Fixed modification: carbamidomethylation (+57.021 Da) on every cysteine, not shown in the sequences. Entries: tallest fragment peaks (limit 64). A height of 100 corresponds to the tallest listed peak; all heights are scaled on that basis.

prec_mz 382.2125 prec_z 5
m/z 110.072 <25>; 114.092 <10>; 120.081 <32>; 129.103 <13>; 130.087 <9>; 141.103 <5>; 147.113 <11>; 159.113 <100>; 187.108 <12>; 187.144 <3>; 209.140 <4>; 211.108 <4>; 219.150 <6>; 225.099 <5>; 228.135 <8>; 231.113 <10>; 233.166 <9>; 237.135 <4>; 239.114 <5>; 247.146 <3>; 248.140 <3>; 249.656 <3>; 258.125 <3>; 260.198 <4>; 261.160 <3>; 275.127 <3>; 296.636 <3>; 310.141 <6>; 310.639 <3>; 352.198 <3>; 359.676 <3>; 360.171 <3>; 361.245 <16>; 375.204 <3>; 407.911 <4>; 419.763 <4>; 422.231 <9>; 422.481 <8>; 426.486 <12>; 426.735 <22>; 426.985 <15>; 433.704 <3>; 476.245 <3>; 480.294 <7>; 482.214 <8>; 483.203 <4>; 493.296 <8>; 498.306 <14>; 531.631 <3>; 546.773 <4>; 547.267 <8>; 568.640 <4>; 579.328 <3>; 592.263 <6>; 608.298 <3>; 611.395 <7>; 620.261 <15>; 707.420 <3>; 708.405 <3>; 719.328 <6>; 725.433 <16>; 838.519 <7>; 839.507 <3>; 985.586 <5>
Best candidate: SVQFSHHVFLNLHTLK (99%)
Mods: none
Formula: C89H135N25O22
Calculated mass: 1906.0214 Da
Share of listed intensity explained: 65%
Backbone bonds with an ion: 11 of 15
Species: Homo sapiens
Observed mass: 1906.026 Da
Stretches of unproven order: S1-V2, F4-H6, H7-V8
Fragment assignments: y1 147.113; y2 260.198; y3 361.245; y4 498.306; y4++ 249.656; y5 611.395; y6 725.433; y7 838.519; y7++ 419.763; y8 985.586; y8++ 493.296; y10+++ 407.911; y13+++ 531.631; b2 187.108; y1-H2O 129.103; y1-NH3 130.087; y4-H2O 480.294; y6-H2O 707.420; y6-NH3 708.405; a2 159.113; int HV-CO 209.140; int VF-CO 219.150; int SH 225.099; int VQ 228.135; int FL-CO 233.166; int HV 237.135; int HT 239.114; int VF 247.146; int FL 261.160; int HH 275.127; int LHT 352.198; int VQF 375.204; imm(H) 110.072; imm(F) 120.081

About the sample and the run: Taxonomy: Homo sapiens. For these spectra the fragmentation method was HCD.